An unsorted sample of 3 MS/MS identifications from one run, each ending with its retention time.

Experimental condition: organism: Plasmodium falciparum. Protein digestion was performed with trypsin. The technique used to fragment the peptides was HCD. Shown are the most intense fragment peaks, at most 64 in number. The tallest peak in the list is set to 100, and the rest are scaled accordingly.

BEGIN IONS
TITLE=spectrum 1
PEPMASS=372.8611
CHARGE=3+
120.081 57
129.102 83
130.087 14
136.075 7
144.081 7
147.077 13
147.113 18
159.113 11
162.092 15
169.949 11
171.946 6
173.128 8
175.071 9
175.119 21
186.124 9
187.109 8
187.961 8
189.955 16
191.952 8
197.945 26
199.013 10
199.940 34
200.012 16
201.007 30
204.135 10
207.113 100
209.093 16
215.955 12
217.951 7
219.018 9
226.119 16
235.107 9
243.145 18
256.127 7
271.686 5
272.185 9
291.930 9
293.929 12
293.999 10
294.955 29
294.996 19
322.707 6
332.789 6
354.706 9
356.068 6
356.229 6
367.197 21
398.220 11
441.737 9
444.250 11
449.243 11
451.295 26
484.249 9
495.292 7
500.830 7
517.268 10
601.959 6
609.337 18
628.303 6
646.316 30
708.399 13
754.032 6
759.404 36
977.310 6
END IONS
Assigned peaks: y1 +K (147.113), y2 +G (204.135), y3 +Y (367.197), y4 +K (495.292), y5 +N (609.337), y6 +V (708.399), y6++ (354.706), y7++ +S (398.220), y8++ +S (441.737), b2 +SF (235.107), y1-H2O (129.102), y1-NH3 (130.087), y2-H2O (186.124), y2-NH3 (187.109), a2 (207.113), imm F (120.081), imm Y (136.075)
Candidate sequences:
1) SFSSVNKYGK, very strong
Retention time: 16.6 min

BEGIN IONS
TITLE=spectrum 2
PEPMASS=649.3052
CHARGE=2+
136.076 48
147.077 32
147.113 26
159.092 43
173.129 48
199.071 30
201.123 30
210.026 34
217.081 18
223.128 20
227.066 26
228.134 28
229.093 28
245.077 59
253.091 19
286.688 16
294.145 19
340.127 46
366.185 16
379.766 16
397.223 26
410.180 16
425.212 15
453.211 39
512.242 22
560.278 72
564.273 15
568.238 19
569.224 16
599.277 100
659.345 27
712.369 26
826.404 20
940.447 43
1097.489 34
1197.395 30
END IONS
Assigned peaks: y1 +Q (147.077), y3 +HL (397.223), y4 +D (512.242), y5 +S (599.277), y6 +I (712.369), y7 +N (826.404), y8 +N (940.447), b2 +ED (245.077), b2-H2O (227.066), b5-H2O (568.238), b5-NH3 (569.224), a2 (217.081), internal SDH (340.127), internal ISDH (453.211)
Candidate sequences:
1) EDLNNISDHLQ, very strong
Retention time: 26.0 min

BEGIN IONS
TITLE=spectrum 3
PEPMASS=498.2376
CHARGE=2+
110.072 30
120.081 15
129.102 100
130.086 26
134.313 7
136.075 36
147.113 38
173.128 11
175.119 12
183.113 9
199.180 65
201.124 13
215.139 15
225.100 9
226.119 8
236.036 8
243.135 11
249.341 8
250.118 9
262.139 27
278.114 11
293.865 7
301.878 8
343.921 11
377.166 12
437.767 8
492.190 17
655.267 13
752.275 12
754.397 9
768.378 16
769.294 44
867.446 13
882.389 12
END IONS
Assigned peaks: y1 +K (147.113), y2 +D (262.139), y3 +D (377.166), y4 +D (492.190), y5 +Y (655.267), y6 +N (769.294), y7 +I (882.389), y1-H2O (129.102), y1-NH3 (130.086), y6-NH3 (752.275), a2 (199.180), internal NY-CO (250.118), internal NY (278.114), imm Y (136.075)
Candidate sequences:
1) IINYDDDK, very strong
Retention time: 18.4 min